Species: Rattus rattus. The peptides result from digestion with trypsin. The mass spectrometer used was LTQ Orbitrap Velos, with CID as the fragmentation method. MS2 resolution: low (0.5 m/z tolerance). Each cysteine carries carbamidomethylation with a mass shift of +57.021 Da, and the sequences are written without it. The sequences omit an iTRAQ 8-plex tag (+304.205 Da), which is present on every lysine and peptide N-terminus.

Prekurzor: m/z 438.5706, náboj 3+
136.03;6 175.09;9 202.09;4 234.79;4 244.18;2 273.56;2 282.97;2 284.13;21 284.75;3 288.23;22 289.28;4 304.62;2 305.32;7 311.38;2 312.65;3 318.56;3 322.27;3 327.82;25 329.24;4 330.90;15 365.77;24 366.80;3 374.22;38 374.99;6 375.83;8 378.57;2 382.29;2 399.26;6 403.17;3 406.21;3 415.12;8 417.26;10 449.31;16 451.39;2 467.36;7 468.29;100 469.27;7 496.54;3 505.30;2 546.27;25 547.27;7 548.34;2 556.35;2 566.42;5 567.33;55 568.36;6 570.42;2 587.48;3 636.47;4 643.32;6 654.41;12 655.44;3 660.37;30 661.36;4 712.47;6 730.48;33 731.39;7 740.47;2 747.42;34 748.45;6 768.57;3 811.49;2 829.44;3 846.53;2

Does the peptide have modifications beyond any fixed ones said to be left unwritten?
None.

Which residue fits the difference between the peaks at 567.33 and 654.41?
They sit 87.08 apart, and that matches serine (S) (residue mass 87.03).

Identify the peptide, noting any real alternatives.
YVSNEELR
Conf.: confident, 99%

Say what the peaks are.
136.03 Y immonium
175.09 y1
284.13 b2^2
288.23 y2
327.82 b3^2
330.90 y5^2
374.22 y6^2
399.26 y3-H2O
415.12 y7-NH3^2 or y7-H2O^2
417.26 y3
449.31 b5^2
468.29 b1
469.27 b1 iso1
546.27 y4
547.27 y4 iso1
567.33 b2
568.36 b2 iso1
654.41 b3
655.44 b3 iso1
660.37 y5
661.36 y5 iso1
747.42 y6
748.45 y6 iso1
768.57 b4
846.53 y7

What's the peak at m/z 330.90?
The peak at m/z 330.90 belongs to y5^2, i.e. the last 5 residues (NEELR), charge 2+.

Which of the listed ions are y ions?
y1, y2, y3, y4, y5, y6 and y7.